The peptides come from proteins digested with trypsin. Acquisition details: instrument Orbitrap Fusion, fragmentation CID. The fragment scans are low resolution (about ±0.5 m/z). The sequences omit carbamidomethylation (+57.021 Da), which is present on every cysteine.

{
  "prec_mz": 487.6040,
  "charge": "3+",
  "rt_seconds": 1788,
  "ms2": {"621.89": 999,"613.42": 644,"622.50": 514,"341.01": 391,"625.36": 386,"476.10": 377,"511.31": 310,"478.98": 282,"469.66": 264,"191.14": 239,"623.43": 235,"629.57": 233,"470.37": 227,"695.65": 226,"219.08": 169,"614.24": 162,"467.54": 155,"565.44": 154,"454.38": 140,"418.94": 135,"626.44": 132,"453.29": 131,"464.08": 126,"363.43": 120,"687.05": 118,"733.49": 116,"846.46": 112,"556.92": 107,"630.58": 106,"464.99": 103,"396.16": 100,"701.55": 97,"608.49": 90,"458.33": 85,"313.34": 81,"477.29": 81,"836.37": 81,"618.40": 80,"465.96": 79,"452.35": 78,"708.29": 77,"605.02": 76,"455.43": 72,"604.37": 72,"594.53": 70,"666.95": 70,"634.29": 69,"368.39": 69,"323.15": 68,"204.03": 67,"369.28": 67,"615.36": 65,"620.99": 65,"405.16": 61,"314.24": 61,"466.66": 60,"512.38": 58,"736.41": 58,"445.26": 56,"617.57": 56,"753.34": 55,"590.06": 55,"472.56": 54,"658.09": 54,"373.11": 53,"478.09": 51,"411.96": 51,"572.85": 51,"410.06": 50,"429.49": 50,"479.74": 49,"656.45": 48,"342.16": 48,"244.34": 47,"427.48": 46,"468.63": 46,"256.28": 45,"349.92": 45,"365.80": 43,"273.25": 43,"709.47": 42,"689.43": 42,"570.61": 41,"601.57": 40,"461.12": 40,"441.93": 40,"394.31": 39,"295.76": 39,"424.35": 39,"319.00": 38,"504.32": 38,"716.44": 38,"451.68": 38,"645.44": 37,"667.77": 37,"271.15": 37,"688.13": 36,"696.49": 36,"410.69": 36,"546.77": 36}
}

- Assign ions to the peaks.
  341.01 -> y3 +HGK | 454.38 -> y4 +I | 511.31 -> y5 +G | 625.36 -> y6 +N | 313.34 -> y6^2+ | 753.34 -> y7 +Q | 565.44 -> y10^2+ +RGY | 621.89 -> y11^2+ +L | 695.65 -> y12^2+ +F | 464.08 -> y12^3+ | 219.08 -> b2 +AF | 836.37 -> b7 | 418.94 -> b7^2+ | 476.10 -> b8^2+ +N | 629.57 -> b11^2+ +GIH | 470.37 -> b4-H2O | 191.14 -> a2 | 512.38 -> y5 iso1 | 626.44 -> y6 iso1

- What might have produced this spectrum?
  AFLRGYQNGIHGK
Certainty: 99%
Other contenders: none